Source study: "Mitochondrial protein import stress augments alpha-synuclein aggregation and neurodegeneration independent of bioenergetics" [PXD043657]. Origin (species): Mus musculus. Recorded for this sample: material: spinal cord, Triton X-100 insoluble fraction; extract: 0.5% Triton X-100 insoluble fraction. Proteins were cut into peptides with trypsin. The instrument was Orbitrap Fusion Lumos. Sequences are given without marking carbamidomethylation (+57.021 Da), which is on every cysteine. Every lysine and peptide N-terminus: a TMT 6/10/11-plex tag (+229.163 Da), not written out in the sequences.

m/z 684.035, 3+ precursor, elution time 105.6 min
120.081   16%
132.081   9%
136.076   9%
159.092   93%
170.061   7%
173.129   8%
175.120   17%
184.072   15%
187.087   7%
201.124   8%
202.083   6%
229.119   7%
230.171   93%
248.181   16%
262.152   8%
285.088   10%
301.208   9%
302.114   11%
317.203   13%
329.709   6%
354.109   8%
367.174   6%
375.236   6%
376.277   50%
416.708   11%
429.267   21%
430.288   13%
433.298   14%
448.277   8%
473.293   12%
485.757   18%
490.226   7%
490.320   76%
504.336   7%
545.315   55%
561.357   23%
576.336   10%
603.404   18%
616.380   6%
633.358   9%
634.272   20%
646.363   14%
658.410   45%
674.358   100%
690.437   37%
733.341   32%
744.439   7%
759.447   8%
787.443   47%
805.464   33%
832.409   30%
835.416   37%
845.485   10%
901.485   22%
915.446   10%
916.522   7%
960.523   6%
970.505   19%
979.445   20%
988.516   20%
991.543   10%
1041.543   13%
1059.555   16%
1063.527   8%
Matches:
1. SIDELNSAWDSLNK - 99%
Modifications: only the fixed ones; Calculated mass: 2049.0784 Da; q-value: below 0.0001; Protein: Dystonin (Dst, Q91ZU6); Observed mass: 2049.083 Da; Residues whose order the peaks leave open: none
Annotated peaks: y1 376.277, y2 490.320, y3 603.404, y4 690.437, y5 805.464, y6 991.543, b1 317.203, b2 430.288, b3 545.315, b4 674.358, b5 787.443, b6 901.485, b7 988.516, b8 1059.555, y2-NH3 473.293, b7-H2O 970.505, b8-H2O 1041.543, a4 646.363, a5 759.447, a7 960.523, int(SL-CO) 173.129, int(NS-H2O) 184.072, int(SL) 201.124, int(NS) 202.083, int(ID) 229.119, int(WD) 302.114, imm W 159.092, whole tag 230.171